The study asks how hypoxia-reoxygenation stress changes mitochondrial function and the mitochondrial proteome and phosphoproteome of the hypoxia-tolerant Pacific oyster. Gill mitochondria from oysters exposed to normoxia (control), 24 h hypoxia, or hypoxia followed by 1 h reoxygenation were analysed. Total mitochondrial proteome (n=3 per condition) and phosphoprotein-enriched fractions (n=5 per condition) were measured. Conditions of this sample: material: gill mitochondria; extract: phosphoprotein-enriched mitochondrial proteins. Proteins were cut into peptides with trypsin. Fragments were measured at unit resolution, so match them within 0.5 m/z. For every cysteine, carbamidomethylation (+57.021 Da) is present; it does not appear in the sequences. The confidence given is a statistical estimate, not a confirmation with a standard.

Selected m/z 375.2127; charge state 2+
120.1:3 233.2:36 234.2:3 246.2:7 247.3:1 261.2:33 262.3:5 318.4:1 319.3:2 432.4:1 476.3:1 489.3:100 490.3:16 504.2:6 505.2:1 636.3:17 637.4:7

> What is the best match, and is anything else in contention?
IFGGEVK (confidence 99%)

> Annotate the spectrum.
{"489.3": "y_5", "233.2": "a_2", "261.2": "b_2", "636.3": "y_6", "490.3": "y_5+i", "637.4": "y_6+i", "246.2": "y_2", "504.2": "b_5", "120.1": "F immonium", "505.2": "b_5+i"}

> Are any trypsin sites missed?
There are none.